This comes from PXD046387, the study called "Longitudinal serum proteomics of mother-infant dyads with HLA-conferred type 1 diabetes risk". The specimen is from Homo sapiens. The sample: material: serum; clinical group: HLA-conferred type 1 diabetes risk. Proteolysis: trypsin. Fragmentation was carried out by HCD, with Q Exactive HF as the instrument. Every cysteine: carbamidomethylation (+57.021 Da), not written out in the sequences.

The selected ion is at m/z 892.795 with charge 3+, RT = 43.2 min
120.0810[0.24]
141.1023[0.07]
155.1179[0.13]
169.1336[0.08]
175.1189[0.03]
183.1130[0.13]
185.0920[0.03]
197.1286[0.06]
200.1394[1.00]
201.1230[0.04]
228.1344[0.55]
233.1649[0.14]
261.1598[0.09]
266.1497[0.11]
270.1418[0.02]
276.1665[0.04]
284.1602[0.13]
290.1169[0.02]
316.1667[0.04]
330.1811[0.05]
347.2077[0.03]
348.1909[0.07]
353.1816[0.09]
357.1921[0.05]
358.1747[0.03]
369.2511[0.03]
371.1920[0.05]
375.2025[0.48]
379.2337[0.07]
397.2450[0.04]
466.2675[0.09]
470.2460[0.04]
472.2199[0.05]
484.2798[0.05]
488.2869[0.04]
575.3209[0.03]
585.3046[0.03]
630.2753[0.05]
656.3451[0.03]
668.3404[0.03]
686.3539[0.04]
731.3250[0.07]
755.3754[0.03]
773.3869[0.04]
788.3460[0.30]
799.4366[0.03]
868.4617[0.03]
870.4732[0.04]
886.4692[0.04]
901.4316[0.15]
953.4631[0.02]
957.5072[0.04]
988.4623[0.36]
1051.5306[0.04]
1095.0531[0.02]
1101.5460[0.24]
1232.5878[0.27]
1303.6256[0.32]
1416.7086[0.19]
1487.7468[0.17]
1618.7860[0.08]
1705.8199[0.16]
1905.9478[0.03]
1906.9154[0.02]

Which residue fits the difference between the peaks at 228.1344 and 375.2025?
The two peaks differ by 147.0681; this matches phenylalanine (F), residue mass 147.0684.

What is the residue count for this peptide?
The peptide has 25 residues.

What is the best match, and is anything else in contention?
* NIFISPVSISMALAMLSLGTCGHTR, probability 99%

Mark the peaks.
immonium F (120.08), int. PV-CO (169.13), y1 (175.12), int. IS-H2O (183.11), int. SP (185.09), int. PV (197.13), a2 (200.14), int. IS (201.12), b2 (228.13), int. IF-CO (233.16), int. IF (261.16), int. SPV-H2O (266.15), y2 (276.17), int. SPV (284.16), int. SMA (290.12), int. MAL (316.17), int. FIS-H2O (330.18), a3 (347.21), int. FIS (348.19), b3-H2O (357.19), b3-NH3 (358.17), int. SPVS (371.19), b3 (375.20), int. ISPV (397.25), y4 (470.25), int. PVSIS (484.28), b4 (488.29), b5 (575.32), y5 (630.28), y6 (731.33), y7 (788.35), y8 (901.43), y18^2 (953.46), y9 (988.46), y20^2 (1051.53), y21^2 (1095.05), y10 (1101.55), y11 (1232.59), y12 (1303.63), y13 (1416.71), y14 (1487.75), y15 (1618.79), y16 (1705.82), y18 (1905.95)

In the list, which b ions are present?
b2, b3, b4 and b5.

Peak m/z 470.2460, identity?
The signal at m/z 470.2460 corresponds to y4, namely the last 4 residues (GHTR), charge 1+.

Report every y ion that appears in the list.
y1, y2, y4, y5, y6, y7, y8, y9, y10, y11, y12, y13, y14, y15, y16, y18, y20 and y21.

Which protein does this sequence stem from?
Corticosteroid-binding globulin (SERPINA6, P08185), residues 62 to 86.